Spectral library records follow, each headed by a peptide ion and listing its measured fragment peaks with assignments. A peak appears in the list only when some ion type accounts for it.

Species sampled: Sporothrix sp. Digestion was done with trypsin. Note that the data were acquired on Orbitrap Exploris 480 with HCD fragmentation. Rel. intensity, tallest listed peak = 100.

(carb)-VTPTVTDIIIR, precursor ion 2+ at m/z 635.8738
BEGIN PEAKS
1. mz 143.082 intensity 64 = b_1
2. mz 158.093 intensity 6 = y_1-NH3
3. mz 175.119 intensity 45 = y_1
4. mz 226.119 intensity 14 = b_2-H2O
5. mz 244.130 intensity 27 = b_2
6. mz 280.166 intensity 15 = PTV-H2O internal
7. mz 288.204 intensity 7 = y_2
8. mz 298.177 intensity 8 = PTV internal
9. mz 300.157 intensity 5 = TPT internal
10. mz 341.181 intensity 7 = b_3
11. mz 401.289 intensity 6 = y_3
12. mz 564.836 intensity 5 = y_10++
13. mz 626.866 intensity 6 = p-H2O++
14. mz 629.401 intensity 19 = y_5
15. mz 730.447 intensity 75 = y_6
16. mz 829.516 intensity 56 = y_7
17. mz 930.562 intensity 64 = y_8
18. mz 1009.608 intensity 7 = y_9-H2O
19. mz 1027.617 intensity 100 = y_9
20. mz 1128.658 intensity 5 = y_10
END PEAKS
Conf.: highly likely

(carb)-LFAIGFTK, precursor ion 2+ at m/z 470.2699
BEGIN PEAKS
1. mz 120.081 intensity 100 = F immonium
2. mz 129.102 intensity 90 = a_1
3. mz 130.087 intensity 5 = y_1-NH3
4. mz 147.113 intensity 13 = y_1
5. mz 157.097 intensity 40 = b_1
6. mz 157.133 intensity 6 = AI-CO internal
7. mz 171.114 intensity 3 = IG internal
8. mz 177.103 intensity 4 = GF-CO internal
9. mz 185.129 intensity 5 = AI internal
10. mz 191.118 intensity 5 = FA-CO internal
11. mz 205.098 intensity 3 = GF internal
12. mz 219.113 intensity 7 = FA internal
13. mz 230.150 intensity 7 = y_2-H2O
14. mz 242.149 intensity 9 = AIG internal
15. mz 248.161 intensity 31 = y_2
16. mz 249.124 intensity 3 = FT internal
17. mz 288.135 intensity 2 = GFT-H2O internal
18. mz 304.166 intensity 24 = b_2
19. mz 306.146 intensity 5 = GFT internal
20. mz 318.182 intensity 3 = IGF internal
21. mz 332.197 intensity 4 = FAI internal
22. mz 375.205 intensity 7 = b_3
23. mz 389.219 intensity 6 = FAIG internal
24. mz 395.231 intensity 12 = y_3
25. mz 419.231 intensity 2 = IGFT internal
26. mz 434.240 intensity 5 = y_4-H2O
27. mz 452.251 intensity 45 = y_4
28. mz 547.322 intensity 3 = y_5-H2O
29. mz 565.335 intensity 31 = y_5
30. mz 618.365 intensity 3 = y_6-H2O
31. mz 636.372 intensity 60 = y_6
32. mz 765.435 intensity 2 = y_7-H2O
33. mz 783.440 intensity 37 = y_7
END PEAKS
Conf.: highly likely

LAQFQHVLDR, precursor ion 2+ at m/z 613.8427
BEGIN PEAKS
1. mz 120.081 intensity 100 = F immonium
2. mz 157.133 intensity 24 = a_2
3. mz 158.093 intensity 9 = y_1-NH3
4. mz 175.119 intensity 65 = y_1
5. mz 185.129 intensity 19 = b_2
6. mz 313.189 intensity 19 = b_3
7. mz 375.207 intensity 7 = y_6-H2O++
8. mz 403.231 intensity 19 = y_3
9. mz 457.745 intensity 7 = y_7++
10. mz 502.297 intensity 12 = y_4
11. mz 512.773 intensity 9 = y_8-H2O++
12. mz 513.265 intensity 23 = y_8-NH3++
13. mz 557.292 intensity 18 = y_9++
14. mz 639.357 intensity 35 = y_5
15. mz 767.413 intensity 22 = y_6
16. mz 914.485 intensity 37 = y_7
17. mz 1025.518 intensity 7 = y_8-NH3
18. mz 1042.541 intensity 12 = y_8
19. mz 1113.580 intensity 7 = y_9
END PEAKS
Conf.: highly likely

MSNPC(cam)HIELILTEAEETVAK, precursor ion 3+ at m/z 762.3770
BEGIN PEAKS
1. mz 129.102 intensity 30 = y_1-H2O
2. mz 130.086 intensity 13 = y_1-NH3
3. mz 147.113 intensity 27 = y_1
4. mz 171.113 intensity 7 = VA internal
5. mz 187.144 intensity 11 = LT-CO internal
6. mz 191.085 intensity 13 = a_2
7. mz 197.129 intensity 14 = LT-H2O internal
8. mz 199.181 intensity 15 = LI-CO internal
9. mz 200.140 intensity 8 = y_2-H2O
10. mz 201.088 intensity 11 = EA internal
11. mz 201.124 intensity 10 = y_2-NH3
12. mz 203.103 intensity 19 = TE-CO internal
13. mz 212.104 intensity 7 = NP internal
14. mz 213.087 intensity 12 = TE-H2O internal
15. mz 215.140 intensity 23 = LT internal
16. mz 218.150 intensity 27 = y_2
17. mz 219.080 intensity 15 = b_2
18. mz 227.176 intensity 12 = LI internal
19. mz 231.097 intensity 18 = TE internal
20. mz 243.136 intensity 8 = IE internal
21. mz 302.135 intensity 10 = TEA internal
22. mz 315.113 intensity 7 = b_3-H2O
23. mz 317.219 intensity 14 = y_3
24. mz 333.123 intensity 9 = b_3
25. mz 395.152 intensity 7 = PC(cam)H internal
26. mz 418.267 intensity 23 = y_4
27. mz 431.180 intensity 9 = TEAE internal
28. mz 485.194 intensity 12 = b_8++
29. mz 541.741 intensity 21 = b_9++
30. mz 547.309 intensity 15 = y_5
31. mz 637.275 intensity 18 = PC(cam)HIE internal
32. mz 676.354 intensity 26 = y_6
33. mz 747.388 intensity 68 = y_7
34. mz 750.358 intensity 20 = PC(cam)HIEL internal
35. mz 840.346 intensity 20 = b_7
36. mz 858.419 intensity 11 = y_8-H2O
37. mz 876.431 intensity 48 = y_8
38. mz 969.390 intensity 48 = b_8
39. mz 977.481 intensity 100 = y_9
40. mz 1054.484 intensity 10 = a_9
41. mz 1072.561 intensity 9 = y_10-H2O
42. mz 1082.476 intensity 83 = b_9
43. mz 1090.563 intensity 44 = y_10
44. mz 1167.568 intensity 13 = a_10
45. mz 1195.562 intensity 44 = b_10
46. mz 1203.652 intensity 8 = y_11
47. mz 1308.654 intensity 7 = b_11
END PEAKS
Conf.: almost certain